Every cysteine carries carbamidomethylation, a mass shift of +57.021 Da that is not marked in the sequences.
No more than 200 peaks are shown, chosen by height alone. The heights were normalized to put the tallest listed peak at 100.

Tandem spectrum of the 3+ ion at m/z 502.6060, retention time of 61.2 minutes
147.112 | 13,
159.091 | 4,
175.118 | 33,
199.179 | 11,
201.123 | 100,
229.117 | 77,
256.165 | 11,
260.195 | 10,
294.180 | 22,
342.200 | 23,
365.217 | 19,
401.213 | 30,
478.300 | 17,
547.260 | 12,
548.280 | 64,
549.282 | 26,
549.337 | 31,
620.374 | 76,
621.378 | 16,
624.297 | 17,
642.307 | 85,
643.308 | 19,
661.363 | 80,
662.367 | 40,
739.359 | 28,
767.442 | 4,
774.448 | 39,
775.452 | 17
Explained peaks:
642.31,b6
620.37,y6
549.34,y5
739.36,b7
294.18,y2
365.22,y3
643.31,b6 M+1
624.30,b6-H2O
478.30,y4
621.38,y6 M+1
147.11,y1
256.17,AAL internal
767.44,y7
ID: KPSVDDPFAALAFK (99%)
Mods: none | Chemical formula: C71H108N16O20 | Matched intensity: 39% | Bond coverage: 8 of 13

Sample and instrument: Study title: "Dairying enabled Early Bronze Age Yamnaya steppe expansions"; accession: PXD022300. Sample details: organism: Homo sapiens; material: dental calculus (ancient). enzyme=trypsin. The spectra were recorded on Q Exactive HF.